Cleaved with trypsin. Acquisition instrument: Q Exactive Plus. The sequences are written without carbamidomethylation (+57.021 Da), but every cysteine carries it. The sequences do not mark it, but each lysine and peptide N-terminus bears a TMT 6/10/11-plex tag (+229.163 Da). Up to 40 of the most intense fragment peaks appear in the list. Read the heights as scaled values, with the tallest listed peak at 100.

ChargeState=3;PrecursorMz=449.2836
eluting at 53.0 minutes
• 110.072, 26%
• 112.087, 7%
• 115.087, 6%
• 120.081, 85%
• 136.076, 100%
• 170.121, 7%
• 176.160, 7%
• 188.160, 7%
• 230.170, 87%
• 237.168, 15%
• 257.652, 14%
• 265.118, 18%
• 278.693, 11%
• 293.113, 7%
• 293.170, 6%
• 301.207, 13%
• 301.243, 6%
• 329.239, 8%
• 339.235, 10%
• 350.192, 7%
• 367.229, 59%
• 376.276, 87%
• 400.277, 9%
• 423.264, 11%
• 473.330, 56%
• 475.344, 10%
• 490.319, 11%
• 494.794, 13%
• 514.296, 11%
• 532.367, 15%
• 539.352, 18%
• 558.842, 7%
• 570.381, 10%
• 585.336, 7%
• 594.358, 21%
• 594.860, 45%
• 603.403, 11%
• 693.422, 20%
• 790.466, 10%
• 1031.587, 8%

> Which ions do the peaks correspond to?
y1 = 376.276; y2 = 473.330; y2 2+ = 237.168; y5 = 790.466; b1 = 301.207; b2 = 400.277; b3 2+ = 278.693; b3-NH3 = 539.352; immonium R-NH3 = 112.087; immonium Y = 136.076; cleaved tag = 230.170

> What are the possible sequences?
AVRPGYPK, secure, 99%

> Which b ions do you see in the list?
b1, b2 and b3.